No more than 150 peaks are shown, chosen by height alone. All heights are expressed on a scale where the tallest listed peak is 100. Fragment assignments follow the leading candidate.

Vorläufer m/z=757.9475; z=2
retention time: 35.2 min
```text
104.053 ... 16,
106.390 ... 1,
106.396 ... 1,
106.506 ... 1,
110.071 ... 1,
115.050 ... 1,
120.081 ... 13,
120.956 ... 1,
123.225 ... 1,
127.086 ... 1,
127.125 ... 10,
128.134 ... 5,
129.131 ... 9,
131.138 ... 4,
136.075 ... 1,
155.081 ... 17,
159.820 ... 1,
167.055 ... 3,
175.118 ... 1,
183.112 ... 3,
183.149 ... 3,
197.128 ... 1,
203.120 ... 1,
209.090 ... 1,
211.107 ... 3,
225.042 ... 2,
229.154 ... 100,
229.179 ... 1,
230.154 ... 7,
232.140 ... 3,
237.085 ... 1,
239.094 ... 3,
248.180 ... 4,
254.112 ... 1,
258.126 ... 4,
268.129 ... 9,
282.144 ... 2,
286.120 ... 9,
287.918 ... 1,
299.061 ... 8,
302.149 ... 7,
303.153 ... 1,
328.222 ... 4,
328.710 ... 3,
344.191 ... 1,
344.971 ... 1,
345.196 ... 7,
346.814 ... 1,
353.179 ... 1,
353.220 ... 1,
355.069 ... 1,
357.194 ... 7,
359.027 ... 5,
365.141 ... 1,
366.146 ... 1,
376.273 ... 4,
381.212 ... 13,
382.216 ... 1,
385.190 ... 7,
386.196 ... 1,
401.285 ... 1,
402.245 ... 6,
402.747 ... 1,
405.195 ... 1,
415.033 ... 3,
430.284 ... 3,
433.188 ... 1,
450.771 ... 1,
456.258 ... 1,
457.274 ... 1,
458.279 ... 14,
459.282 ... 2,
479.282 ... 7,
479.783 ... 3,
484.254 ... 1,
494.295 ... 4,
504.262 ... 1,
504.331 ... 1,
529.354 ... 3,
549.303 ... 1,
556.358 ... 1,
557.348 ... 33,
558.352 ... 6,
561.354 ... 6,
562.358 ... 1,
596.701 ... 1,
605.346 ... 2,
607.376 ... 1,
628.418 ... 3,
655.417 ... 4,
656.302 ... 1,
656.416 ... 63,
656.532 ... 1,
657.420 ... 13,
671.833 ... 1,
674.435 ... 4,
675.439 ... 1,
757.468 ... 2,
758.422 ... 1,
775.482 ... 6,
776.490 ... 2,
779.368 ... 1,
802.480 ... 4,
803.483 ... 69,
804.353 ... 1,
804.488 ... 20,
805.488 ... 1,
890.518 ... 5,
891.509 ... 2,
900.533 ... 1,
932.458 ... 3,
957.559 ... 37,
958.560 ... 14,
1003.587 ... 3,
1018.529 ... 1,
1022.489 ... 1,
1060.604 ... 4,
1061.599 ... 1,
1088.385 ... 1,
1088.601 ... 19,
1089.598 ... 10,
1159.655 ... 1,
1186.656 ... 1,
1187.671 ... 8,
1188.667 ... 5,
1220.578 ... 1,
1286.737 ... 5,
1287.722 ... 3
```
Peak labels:
imm. M	104.053
imm. F	120.081
internal PG-CO	127.086
reporter	127.125
reporter	128.134
reporter	129.131
reporter	131.138
internal PG	155.081
internal VP	197.128
y2	229.154
internal PGM	286.120
internal FPG	302.149
internal FPG iso1	303.153
y3	328.222
b1	345.196
internal PGMV	385.190
internal PGMV iso1	386.196
a2	430.284
internal FPGM	433.188
b2	458.279
b2 iso1	459.282
internal PGMVV	484.254
a3	529.354
b3	557.348
b3 iso1	558.352
a4	628.418
b4	656.416
b4 iso1	657.420
b5	803.483
b5 iso1	804.488
b5 iso2	805.488
b6	900.533
b7	957.559
b7 iso1	958.560
a8	1060.604
a8 iso1	1061.599
b8	1088.601
b8 iso1	1089.598
b9	1187.671
b9 iso1	1188.667
b10	1286.737
Matches:
- [+229.1629]-DIVVFPGMVVPL (confidence 99%)
PTMs: a TMT 6/10/11-plex tag on the N-terminus
Molecular formula: C70[13C]4H120N13[15N]O17S
Bonds covered: 10 of 11
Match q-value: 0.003
From protein: Lon protease (lon, A0A5P6NBC9)
Protein positions: 12-23

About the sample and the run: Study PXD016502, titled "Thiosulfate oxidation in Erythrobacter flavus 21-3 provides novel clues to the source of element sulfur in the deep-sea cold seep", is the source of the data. The sample analysed here came from Qipengyuania flava. Conditions of this sample: strain: 21-3; genome: CP032228; material: cells; genotype: wild type; medium: 2216E marine broth in artificial seawater. Digestion of the proteins employed trypsin. Mass spectrometer Q Exactive Plus, fragmentation HCD.